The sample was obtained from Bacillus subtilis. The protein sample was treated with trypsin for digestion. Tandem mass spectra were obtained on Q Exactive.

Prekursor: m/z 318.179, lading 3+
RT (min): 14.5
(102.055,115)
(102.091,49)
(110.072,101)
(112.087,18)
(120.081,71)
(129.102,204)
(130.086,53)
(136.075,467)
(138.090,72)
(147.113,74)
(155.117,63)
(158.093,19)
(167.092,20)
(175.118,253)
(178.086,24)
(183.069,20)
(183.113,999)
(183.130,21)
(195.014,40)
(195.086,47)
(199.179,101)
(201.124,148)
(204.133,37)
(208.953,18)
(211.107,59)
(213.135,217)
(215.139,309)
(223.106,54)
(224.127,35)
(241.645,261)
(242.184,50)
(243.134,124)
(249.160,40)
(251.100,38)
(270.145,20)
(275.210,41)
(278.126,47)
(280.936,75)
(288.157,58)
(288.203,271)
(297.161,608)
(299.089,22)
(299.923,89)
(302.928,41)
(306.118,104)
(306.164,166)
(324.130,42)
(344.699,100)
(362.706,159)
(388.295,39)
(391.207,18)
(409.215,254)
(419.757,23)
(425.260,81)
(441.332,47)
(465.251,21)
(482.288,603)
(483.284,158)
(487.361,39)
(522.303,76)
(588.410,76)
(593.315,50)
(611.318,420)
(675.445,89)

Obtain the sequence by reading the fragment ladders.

Taking the precursor at m/z 318.179 with its charge of 3+, we get a neutral mass of 951.515 Da.

y ions in order from the C-terminus, measured from water plus a proton (19.018):
y1 175.118: +156.100 = R
y2 288.203: +113.085 = L/I
y3 425.260: +137.057 = H
y4 482.288: +57.028 = G
y5 611.318: +129.030 = E
Last y -> MH+ (whole peptide): 341.20 = residues not identified by this step

Sequence with mass gaps: [gap 341.20]EGHLR. Each L may be isoleucine.

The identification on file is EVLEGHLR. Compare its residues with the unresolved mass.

- EVL: calculated 341.195, observed 341.20
Whole peptide: calculated 951.514 Da, measured 951.515.

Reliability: confident, 99%
Identified fragments:
y1	175.118
y2	288.203
y3	425.260
y3(2+)	213.135
y4	482.288
y4(2+)	241.645
y5	611.318
y5(2+)	306.164
y6(2+)	362.706
y1-NH3	158.093
y4-NH3	465.251
y5-H2O	593.315
y5-H2O(2+)	297.161
b2-H2O	211.107
a1	102.055
a2	201.124
int(GH-CO)	167.092
int(GH)	195.086
int(LE-CO)	215.139
int(LE)	243.134
int(EGH-H2O)	306.118
int(EGH)	324.130
Imm-H	110.072
Imm-R-NH3	112.087